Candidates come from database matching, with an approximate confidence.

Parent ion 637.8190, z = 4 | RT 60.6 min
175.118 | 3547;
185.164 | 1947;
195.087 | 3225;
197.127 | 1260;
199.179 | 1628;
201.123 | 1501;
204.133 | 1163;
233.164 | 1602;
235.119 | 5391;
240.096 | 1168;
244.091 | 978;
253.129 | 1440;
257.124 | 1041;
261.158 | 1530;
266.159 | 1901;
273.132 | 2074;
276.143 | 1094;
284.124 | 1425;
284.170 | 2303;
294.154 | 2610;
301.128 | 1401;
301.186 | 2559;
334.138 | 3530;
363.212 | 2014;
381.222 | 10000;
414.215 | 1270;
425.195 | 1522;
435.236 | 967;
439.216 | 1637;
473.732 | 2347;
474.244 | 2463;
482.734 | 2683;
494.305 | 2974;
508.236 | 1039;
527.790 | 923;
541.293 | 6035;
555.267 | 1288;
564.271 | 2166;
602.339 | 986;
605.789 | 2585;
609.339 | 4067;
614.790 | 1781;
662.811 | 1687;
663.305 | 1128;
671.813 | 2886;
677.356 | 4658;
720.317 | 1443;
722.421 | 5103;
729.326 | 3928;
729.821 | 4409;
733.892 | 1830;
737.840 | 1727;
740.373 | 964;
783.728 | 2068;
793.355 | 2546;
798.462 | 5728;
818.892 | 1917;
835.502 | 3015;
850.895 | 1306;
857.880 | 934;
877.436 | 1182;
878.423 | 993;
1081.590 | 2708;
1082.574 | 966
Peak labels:
195.087: b2
235.119: internal PH
244.091: internal DQ
257.124: internal QQ
266.159: a3
276.143: b3-H2O
284.170: y2
294.154: b3
363.212: y3-H2O
381.222: y3
425.195: b4
439.216: b8²⁺
473.732: b9-H2O²⁺
482.734: b9²⁺
494.305: y4
508.236: b5-H2O
555.267: b10-H2O²⁺
564.271: b10²⁺
605.789: b11-H2O²⁺
609.339: y5
614.790: b11²⁺
662.811: b12-H2O²⁺
663.305: b12-NH3²⁺
671.813: b12²⁺
720.317: b13-H2O²⁺
722.421: y6
729.326: b13²⁺
729.821: b13²⁺+i
740.373: b7
793.355: b14²⁺
835.502: y7
877.436: b8
Proposed sequence: HGVMTTIHSYTNDQQLLDLPHK
Confidence: 0.99
PTMs: none
Elemental formula: C111H174N32O35S
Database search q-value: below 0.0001
Protein's organism: Nitrospira moscoviensis

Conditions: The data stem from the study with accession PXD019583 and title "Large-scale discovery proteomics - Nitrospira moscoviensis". Sample: Nitrospira moscoviensis. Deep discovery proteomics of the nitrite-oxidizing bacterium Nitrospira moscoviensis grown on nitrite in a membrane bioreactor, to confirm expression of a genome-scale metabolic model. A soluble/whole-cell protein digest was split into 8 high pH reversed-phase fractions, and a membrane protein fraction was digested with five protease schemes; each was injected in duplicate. Sample details: run type: fraction series; strain: M-1; genome: NZ_CP011801.1; material: cells; medium: NOB mineral salts medium with nitrite; setting: membrane bioreactor, steady state; extract: soluble protein fraction, high pH reversed-phase fractionated; fraction: high pH fraction 6. Cleaved with trypsin. Instrument of acquisition: Q Exactive.